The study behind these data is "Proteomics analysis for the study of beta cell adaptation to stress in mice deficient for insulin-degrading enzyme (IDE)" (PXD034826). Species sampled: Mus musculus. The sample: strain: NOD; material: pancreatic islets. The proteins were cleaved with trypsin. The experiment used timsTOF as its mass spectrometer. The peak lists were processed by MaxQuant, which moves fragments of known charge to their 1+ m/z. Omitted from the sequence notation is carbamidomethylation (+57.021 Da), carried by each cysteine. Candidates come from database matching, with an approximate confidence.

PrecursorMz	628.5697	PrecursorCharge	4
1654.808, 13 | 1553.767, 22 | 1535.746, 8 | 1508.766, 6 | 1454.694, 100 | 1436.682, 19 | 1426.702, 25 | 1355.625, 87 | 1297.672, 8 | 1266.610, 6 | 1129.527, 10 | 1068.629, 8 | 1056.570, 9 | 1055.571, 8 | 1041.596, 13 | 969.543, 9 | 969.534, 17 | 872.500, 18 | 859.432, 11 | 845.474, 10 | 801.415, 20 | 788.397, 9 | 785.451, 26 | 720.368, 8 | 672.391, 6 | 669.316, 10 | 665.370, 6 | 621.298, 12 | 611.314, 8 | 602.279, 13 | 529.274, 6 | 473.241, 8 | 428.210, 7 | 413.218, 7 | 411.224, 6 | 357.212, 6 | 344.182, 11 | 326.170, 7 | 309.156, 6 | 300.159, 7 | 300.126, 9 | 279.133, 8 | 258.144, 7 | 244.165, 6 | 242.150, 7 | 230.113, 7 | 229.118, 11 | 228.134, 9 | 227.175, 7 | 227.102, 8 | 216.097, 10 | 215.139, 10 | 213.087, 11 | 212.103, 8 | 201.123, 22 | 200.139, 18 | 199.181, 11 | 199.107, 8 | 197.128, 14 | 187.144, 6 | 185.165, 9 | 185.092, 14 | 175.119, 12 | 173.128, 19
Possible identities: unassigned
Observed mass: 2510.250 Da